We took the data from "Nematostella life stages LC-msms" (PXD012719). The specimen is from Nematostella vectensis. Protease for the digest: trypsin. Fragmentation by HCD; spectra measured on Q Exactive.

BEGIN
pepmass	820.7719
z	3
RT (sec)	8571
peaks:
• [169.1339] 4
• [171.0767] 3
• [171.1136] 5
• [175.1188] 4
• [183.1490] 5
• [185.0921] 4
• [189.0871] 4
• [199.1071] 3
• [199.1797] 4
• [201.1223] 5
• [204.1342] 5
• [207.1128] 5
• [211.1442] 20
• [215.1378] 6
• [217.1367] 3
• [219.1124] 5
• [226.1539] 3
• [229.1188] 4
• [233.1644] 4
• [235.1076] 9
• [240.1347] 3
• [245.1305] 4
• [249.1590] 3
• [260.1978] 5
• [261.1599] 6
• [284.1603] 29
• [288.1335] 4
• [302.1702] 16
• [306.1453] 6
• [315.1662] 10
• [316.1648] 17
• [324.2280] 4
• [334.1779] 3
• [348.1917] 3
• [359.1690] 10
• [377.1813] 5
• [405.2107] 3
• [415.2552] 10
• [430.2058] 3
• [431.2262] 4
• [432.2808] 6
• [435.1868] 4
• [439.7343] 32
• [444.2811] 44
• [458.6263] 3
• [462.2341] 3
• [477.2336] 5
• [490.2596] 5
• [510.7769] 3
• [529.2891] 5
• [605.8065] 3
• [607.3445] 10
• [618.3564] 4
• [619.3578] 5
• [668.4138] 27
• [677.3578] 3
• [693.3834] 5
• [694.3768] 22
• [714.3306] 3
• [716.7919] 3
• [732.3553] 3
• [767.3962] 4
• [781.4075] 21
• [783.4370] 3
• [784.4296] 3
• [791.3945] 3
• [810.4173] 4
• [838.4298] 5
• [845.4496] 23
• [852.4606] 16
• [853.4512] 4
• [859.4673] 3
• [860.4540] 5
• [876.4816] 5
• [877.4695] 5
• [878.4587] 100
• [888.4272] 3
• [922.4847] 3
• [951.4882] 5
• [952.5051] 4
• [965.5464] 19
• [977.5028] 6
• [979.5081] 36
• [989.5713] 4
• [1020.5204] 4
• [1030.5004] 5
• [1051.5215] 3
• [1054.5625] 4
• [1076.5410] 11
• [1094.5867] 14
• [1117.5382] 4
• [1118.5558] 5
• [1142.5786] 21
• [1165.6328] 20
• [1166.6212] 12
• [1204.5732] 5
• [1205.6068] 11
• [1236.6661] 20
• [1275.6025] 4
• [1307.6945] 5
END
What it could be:
  STLLNSLFLTDLYTPSSYPSIK: 0.99
Molecular formula: C114H178N24O36
Calculated mass: 2459.2836 Da
Precursor mass error: +4.2 ppm
Intensity explained: 49%
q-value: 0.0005
Protein: Septin (NEMVEDRAFT_v1g172695, A7SP25)
Residues: 38-59
Taxon: Nematostella vectensis
Residues whose order the peaks leave open: S1-T2, N5-F8, T10-L12, P19-S20, I21-K22
Assignments: 171.0767 b2-H2O | 171.1136 int TP-CO | 185.0921 int PS | 189.0871 b2 | 199.1071 int TP | 201.1223 int SL | 215.1378 int TL | 229.1188 int DL | 233.1644 int LF-CO | 260.1978 y2 | 261.1599 int LF | 284.1603 b3-H2O | 302.1702 b3 | 315.1662 int LNS | 348.1917 int SLF | 415.2552 b4 | 435.1868 int PSSY | 439.7343 y8++ | 444.2811 y4 | 462.2341 int NSLF | 477.2336 int FLTD | 490.2596 y9++ | 607.3445 y5 | 694.3768 y6 | 781.4075 y7 | 860.4540 y8-H2O | 876.4816 b8 | 878.4587 y8 | 979.5081 y9 | 989.5713 b9 | 1142.5786 y10